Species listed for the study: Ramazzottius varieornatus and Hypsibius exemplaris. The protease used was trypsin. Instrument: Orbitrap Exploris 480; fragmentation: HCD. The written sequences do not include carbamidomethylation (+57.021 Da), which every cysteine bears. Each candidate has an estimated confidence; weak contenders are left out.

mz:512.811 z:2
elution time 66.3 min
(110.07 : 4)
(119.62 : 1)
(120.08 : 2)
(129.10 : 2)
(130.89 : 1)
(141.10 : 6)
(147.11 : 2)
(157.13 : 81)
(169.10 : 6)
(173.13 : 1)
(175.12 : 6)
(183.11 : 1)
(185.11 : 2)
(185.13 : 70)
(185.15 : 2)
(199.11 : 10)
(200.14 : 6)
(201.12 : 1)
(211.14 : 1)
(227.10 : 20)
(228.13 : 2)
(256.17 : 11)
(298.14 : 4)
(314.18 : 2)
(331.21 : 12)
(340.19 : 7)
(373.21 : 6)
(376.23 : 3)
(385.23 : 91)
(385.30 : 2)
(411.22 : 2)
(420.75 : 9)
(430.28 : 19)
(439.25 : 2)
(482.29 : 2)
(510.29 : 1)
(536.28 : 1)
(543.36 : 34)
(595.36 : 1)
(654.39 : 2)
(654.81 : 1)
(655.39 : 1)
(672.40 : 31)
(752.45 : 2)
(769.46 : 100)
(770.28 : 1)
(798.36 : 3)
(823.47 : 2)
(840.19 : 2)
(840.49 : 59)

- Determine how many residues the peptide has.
  A total of 10 residues.

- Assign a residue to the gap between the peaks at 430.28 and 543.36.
  The spacing of 113.08 matches leucine or isoleucine (L/I), whose residue mass is 113.08.

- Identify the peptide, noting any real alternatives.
  AIAPELVGVR [99%]

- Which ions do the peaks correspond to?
  y1+ 175.12; y3+ 331.21; y4+ 430.28; y5+ 543.36; y6+ 672.40; y7+ 769.46; y7++ 385.23; y8+ 840.49; y8++ 420.75; b2+ 185.13; b3+ 256.17; y3-NH3+ 314.18; y6-H2O+ 654.39; y7-H2O++ 376.23; y8-NH3+ 823.47; a2+ 157.13; int. AP-CO 141.10; int. AP 169.10; int. PE-CO 199.11; int. PE 227.10; int. APE 298.14; int. PEL 340.19; int. PELV 439.25

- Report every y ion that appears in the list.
  y1, y3, y4, y5, y6, y7 and y8.